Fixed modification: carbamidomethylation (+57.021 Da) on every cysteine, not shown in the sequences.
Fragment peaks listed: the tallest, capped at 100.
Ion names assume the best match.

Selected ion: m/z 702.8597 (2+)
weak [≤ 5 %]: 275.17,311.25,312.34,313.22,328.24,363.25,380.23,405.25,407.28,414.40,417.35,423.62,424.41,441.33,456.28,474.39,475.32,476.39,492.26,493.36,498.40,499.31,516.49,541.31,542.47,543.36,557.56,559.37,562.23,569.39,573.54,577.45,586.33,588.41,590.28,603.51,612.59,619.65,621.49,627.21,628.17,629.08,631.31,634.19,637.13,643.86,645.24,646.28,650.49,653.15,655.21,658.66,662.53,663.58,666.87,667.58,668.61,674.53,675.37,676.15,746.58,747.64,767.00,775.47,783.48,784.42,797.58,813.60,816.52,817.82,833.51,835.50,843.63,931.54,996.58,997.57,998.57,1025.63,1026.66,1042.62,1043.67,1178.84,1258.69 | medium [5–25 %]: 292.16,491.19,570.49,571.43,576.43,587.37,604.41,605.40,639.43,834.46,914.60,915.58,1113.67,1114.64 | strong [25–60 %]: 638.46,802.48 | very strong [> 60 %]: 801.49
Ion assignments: y4 475.32 | y5 +D 590.28 | y7 +PN 801.49 | y8 +I 914.60 | y9 +Q 1042.62 | y10 +A 1113.67 | y11++ +Q 621.49 | b2 +YQ 292.16 | b3 +A 363.25 | b4 +Q 491.19 | b5 +I 604.41 | y7-NH3 784.42 | y9-NH3 1025.63 | b2-NH3 275.17 | b5-H2O 586.33 | b5-NH3 587.37 | a5 576.43 | b4 iso1 492.26 | b5-NH3 iso1 588.41 | b5 iso1 605.40 | y7 iso1 802.48 | y8 iso1 915.58 | y9-NH3 iso1 1026.66 | y9 iso1 1043.67 | y10 iso1 1114.64
Proposed peptide: YQAQIPNDNTIK
Estimated probability: 99%
PTMs: none
Molecular formula: C61H97N17O21
Monoisotopic mass: 1403.7045 Da
Explained intensity: 57%
Backbone bonds with an ion: 7 of 11
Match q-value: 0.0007
From protein: Uncharacterized protein (mhp535, Q600C1)
Position in protein: 244-255
Neutral mass: 1403.705 Da

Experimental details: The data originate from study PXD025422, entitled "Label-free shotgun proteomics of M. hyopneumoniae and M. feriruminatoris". Species in the dataset: Mesomycoplasma hyopneumoniae 232 and Mycoplasma feriruminatoris. Whole-proteome label-free shotgun comparison of a slow-growing mycoplasma (M. hyopneumoniae) and a fast-growing one (M. feriruminatoris) to study proteome features linked to growth rate. Cells of each species were grown in their own medium, lysed with urea or SDS buffer, with two biological replicates per condition and species. Sample conditions: strain: 232; material: cells; medium: Hayflick medium without glucose with 0.5% sodium pyruvate; time: 48 h growth. The protease used was trypsin. The spectra come from LTQ Orbitrap Velos, and fragmentation was by CID. Expect fragment mass errors of up to 0.5 m/z.